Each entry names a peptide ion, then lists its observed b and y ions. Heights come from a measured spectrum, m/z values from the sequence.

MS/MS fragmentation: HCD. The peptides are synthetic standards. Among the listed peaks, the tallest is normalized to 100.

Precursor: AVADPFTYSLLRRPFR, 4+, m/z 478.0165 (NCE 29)
171.113 12 b2
175.119 2 y1
485.945 2 y11^3+
518.296 100 y12^3+
556.639 8 y13^3+
580.318 36 y14^3+
604.357 4 y9^2+
613.341 3 y15^3+
654.880 8 y10^2+
728.415 8 y11^2+
776.941 14 y12^2+
834.454 2 y13^2+

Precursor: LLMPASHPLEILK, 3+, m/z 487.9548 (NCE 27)
147.113 6 y1
187.144 1 y3^2+
227.175 33 b2
260.197 3 y2
356.734 1 y6^2+
358.216 1 b3
373.281 2 y3
425.263 2 y7^2+
468.779 4 y8^2+
502.324 1 y4
504.298 6 y9^2+
545.292 1 b10^2+
552.824 100 y10^2+
618.344 70 y11^2+
674.886 6 y12^2+
712.460 15 y6
849.519 3 y7
936.551 5 y8
1007.588 4 y9
1089.576 3 b10
1104.641 4 y10

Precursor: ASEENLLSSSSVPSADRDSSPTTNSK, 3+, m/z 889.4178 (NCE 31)
147.113 4 y1
159.076 7 b2
234.145 10 y2
288.119 5 b3
348.188 11 y3
417.162 9 b4
449.235 8 y4
531.205 11 b5
546.768 3 y10^2+
550.283 1 y5
604.281 1 y11^2+
644.289 24 b6
647.336 13 y6
683.316 2 y13^2+
731.842 67 y14^2+
734.368 2 y7
757.373 7 b7
781.376 10 y15^2+
821.400 6 y8
824.892 12 y16^2+
844.405 2 b8
868.408 21 y17^2+
911.924 37 y18^2+
931.437 1 b9
936.427 1 y9
955.440 100 y19^2+
1011.982 71 y20^2+
1068.524 14 y21^2+
1092.528 5 y10
1125.546 12 y22^2+
1190.067 5 y23^2+
1207.555 2 y11
1254.589 1 y24^2+
1278.592 1 y12
1365.624 2 y13
1462.677 28 y14
1561.745 1 y15
1648.777 1 y16

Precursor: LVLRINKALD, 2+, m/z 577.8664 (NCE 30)
134.045 6 y1
213.160 22 b2
247.129 37 y2
318.166 5 y3
415.248 3 y7^2+
419.287 10 b7^2+
454.806 100 b8^2+
471.790 6 y8^2+
482.345 8 b4
511.348 74 b9^2+
521.324 3 y9^2+
595.429 8 b5
709.472 15 b6
829.489 3 y7
837.567 31 b7
908.604 44 b8
942.573 15 y8

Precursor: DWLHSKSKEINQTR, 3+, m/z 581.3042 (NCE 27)
175.119 13 y1
276.167 4 y2
302.114 49 b2
404.225 4 y3
415.198 5 b3
444.749 5 y7^2+
488.265 9 y8^2+
491.759 17 b8^2+
518.268 24 y4
552.257 9 b4
556.280 18 b9^2+
595.828 52 y10^2+
612.822 16 b10^2+
631.352 28 y5
664.357 100 y11^2+
720.900 71 y12^2+
760.395 20 y6
784.397 4 b13^2+
975.522 5 y8